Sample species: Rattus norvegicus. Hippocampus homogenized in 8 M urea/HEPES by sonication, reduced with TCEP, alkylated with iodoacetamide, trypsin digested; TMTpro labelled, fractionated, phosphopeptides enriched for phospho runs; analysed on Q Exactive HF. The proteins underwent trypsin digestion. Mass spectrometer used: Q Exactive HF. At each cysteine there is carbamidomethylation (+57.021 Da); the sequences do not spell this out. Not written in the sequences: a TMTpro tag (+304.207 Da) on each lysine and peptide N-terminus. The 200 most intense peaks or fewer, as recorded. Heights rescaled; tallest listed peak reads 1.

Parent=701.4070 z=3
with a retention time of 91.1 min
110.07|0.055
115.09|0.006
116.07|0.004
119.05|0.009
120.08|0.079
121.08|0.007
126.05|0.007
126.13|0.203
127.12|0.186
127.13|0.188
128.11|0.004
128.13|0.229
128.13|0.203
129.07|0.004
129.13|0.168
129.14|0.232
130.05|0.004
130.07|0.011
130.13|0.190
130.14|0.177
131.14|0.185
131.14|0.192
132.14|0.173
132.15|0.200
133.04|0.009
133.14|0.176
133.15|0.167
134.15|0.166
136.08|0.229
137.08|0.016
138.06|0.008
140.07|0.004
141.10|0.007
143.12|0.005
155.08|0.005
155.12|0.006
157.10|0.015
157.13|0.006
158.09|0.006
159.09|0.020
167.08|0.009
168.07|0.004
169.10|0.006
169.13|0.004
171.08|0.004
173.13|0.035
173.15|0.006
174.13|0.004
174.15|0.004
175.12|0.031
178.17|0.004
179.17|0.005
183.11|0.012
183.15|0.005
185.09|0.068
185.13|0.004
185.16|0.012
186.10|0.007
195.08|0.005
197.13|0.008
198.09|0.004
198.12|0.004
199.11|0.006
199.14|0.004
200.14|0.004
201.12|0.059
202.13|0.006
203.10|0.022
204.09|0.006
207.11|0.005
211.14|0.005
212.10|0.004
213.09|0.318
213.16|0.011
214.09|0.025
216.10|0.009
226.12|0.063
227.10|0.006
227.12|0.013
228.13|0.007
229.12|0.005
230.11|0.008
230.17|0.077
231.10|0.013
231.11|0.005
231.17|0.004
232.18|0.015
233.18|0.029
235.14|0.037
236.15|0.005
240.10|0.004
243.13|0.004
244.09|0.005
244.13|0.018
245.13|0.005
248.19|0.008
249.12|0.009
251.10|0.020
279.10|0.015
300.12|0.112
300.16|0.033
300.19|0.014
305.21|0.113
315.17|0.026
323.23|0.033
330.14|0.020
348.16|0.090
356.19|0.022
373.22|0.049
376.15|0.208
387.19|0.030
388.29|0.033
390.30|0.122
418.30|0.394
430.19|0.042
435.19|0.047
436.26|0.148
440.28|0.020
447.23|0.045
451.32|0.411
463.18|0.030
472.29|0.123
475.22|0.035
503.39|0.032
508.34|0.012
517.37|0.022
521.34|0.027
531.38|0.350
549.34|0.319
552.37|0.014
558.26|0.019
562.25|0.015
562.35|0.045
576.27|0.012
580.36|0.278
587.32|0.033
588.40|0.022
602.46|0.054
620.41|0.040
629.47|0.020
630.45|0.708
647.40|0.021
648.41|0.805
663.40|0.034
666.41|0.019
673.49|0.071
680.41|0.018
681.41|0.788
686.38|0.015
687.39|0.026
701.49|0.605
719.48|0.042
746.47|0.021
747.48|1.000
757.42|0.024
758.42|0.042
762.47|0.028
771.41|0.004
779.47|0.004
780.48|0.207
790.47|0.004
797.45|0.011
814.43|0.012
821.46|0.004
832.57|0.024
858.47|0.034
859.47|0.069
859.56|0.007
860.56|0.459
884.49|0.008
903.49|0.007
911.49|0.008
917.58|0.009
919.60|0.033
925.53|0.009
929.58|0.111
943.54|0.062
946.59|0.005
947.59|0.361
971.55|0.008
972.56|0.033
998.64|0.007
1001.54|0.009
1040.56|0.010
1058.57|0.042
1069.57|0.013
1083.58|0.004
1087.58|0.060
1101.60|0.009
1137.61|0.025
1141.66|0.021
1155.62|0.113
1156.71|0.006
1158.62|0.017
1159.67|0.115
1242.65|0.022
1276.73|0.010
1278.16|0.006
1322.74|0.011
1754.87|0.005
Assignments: 126.13 reporter ion, 127.12 reporter ion, 127.13 reporter ion, 128.13 reporter ion, 128.13 reporter ion, 129.13 reporter ion, 129.14 reporter ion, 130.13 reporter ion, 130.14 reporter ion, 131.14 reporter ion, 131.14 reporter ion, 132.14 reporter ion, 132.15 reporter ion, 133.14 reporter ion, 133.15 reporter ion, 134.15 reporter ion, 136.08 Imm-Y, 137.08 Imm-Y isotope, 157.10 internal SP-CO, 167.08 internal SP-H2O, 173.13 internal LS-CO, 174.13 internal LS-CO isotope, 183.11 internal LS-H2O, 185.09 internal SP, 185.16 internal IV-CO, 186.10 internal SP isotope, 199.14 internal VV, 201.12 internal LS, 202.13 internal LS isotope, 203.10 internal TE-CO, 213.09 internal PD, 213.16 internal IV, 214.09 internal PD isotope, 231.10 internal TE, 251.10 internal DY-CO, 279.10 internal DY, 300.12 internal SPD, 300.19 internal VLS, 305.21 intact tag, 376.15 internal PDY, 436.26 b1+, 451.32 y1+, 463.18 internal SPDY, 475.22 internal PDYV, 521.34 a2+, 549.34 b2+, 562.35 y2-H2O+, 576.27 internal PDYVT, 580.36 y2+, 620.41 a3+, 648.41 b3+, 663.40 y3-H2O+, 681.41 y3+, 719.48 a4+, 747.48 b4+, 762.47 y4-H2O+, 780.48 y4+, 832.57 a5+, 860.56 b5+, 919.60 a6+, 925.53 y5-H2O+, 929.58 b6-H2O+, 943.54 y5+, 947.59 b6+, 1040.56 y6-H2O+, 1058.57 y6+, 1137.61 y7-H2O+, 1141.66 b8-H2O+, 1155.62 y7+, 1159.67 b8+, 1242.65 y8+, 1322.74 b9+
Candidate peptides:
1. MIVVLSPDYVTEK [99%]
Elemental formula: C84[13C]14H162N16[15N]4O27S
Explained intensity: 70%
Cleavages seen: 12 of 12
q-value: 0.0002
Order not fixed by the main ion series: none